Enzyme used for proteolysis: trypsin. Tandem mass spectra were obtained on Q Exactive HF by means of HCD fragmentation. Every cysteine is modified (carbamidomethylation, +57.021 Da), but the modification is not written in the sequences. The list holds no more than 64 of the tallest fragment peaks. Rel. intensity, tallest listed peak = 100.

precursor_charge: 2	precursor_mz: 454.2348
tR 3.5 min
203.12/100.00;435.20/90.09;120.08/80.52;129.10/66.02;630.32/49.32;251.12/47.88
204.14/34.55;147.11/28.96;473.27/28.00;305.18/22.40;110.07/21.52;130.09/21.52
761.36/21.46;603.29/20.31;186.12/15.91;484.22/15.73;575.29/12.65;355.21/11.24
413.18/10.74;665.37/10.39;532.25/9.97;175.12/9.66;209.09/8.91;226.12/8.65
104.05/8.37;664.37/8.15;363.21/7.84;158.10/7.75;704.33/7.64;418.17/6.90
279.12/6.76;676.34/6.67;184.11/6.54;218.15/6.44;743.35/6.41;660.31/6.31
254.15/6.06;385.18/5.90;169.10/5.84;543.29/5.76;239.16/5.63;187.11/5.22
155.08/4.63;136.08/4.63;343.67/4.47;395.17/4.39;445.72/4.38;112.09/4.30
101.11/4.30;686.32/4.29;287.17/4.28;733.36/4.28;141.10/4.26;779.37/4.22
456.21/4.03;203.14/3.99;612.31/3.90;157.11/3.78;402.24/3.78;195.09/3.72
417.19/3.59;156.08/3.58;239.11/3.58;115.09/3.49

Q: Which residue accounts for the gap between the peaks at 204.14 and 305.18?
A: The residue matching the gap of 101.04 is threonine (T), residue mass 101.05.

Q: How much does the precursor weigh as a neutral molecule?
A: It is 906.455 Da, since (m/z − 1.00728) × 2 gives that value.

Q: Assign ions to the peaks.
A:
101.11  K immonium
112.09  R-17 immonium
129.10  y1-18
130.09  y1-17
136.08  Y immonium
147.11  y1
186.12  y2-18
187.11  y2-17
204.14  y2
287.17  y3-18
305.18  y3
343.67  b6-18^2
417.19  b3-18
418.17  b3-17
435.20  b3
445.72  precursor-17^2
473.27  y5
532.25  b4
575.29  a5
603.29  b5
676.34  a6
686.32  b6-18
704.33  b6
733.36  a7
743.35  b7-18
761.36  b7

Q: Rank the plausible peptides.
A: RYDPATGK
How sure: secure
Alternative assignments: none in contention

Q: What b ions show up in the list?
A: b3, b4, b5, b6 and b7.